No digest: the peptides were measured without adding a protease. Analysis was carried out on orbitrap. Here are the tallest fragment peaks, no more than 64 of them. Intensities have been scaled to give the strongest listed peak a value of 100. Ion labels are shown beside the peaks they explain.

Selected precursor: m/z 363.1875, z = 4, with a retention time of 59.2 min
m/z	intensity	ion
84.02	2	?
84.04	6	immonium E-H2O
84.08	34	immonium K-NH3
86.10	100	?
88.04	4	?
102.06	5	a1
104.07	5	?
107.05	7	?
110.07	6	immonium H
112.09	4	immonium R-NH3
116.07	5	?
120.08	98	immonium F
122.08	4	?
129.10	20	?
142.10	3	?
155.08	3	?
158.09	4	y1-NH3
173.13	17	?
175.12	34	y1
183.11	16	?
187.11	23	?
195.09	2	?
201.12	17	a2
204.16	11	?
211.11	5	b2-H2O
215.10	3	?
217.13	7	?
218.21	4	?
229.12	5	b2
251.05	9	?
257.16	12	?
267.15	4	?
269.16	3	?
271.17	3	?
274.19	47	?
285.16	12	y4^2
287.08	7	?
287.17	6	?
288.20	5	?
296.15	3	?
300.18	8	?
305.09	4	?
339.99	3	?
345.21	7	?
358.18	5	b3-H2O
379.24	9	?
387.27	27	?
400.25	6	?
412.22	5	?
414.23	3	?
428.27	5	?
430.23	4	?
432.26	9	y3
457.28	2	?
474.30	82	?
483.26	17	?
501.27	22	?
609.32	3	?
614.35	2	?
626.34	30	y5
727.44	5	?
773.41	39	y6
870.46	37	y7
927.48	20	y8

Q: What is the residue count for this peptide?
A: Length: 12 residues.

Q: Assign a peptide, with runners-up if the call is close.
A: {"EVFFGPFGHKER": "99%"}
Likely also present: DVKSALSIVR (3+), giving b2 215.10, y2 274.19, y3 387.27, b4 430.23, y4 474.30, b5 501.27